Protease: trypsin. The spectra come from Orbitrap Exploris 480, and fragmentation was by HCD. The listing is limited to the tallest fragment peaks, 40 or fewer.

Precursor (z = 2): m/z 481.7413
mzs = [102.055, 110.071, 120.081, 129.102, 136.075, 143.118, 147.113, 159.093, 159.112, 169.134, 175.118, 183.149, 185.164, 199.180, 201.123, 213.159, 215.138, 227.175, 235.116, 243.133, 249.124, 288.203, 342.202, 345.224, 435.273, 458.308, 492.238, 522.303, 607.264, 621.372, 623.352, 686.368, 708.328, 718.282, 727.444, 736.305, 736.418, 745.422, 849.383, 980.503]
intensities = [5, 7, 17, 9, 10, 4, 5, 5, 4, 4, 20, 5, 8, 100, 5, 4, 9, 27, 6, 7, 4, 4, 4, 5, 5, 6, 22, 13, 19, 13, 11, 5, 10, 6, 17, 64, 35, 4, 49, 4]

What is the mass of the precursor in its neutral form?
Evaluating 2 × (m/z − 1.00728) gives 961.468 Da.

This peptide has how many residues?
7 residues in total.

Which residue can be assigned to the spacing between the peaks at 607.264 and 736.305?
Gap: 129.041 | Match: glutamate (E) | Residue mass: 129.043

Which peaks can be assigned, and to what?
[(175.12, "y1 +R"), (492.24, "y3 +WM"), (607.26, "y4 +D"), (736.31, "y5 +E"), (849.38, "y6 +L"), (227.18, "b2 +IL"), (199.18, "a2"), (215.14, "int(LE-CO)"), (243.13, "int(LE)"), (102.06, "imm E"), (159.09, "imm W")]

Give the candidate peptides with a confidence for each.
ILEDWMR
ID confidence: 99%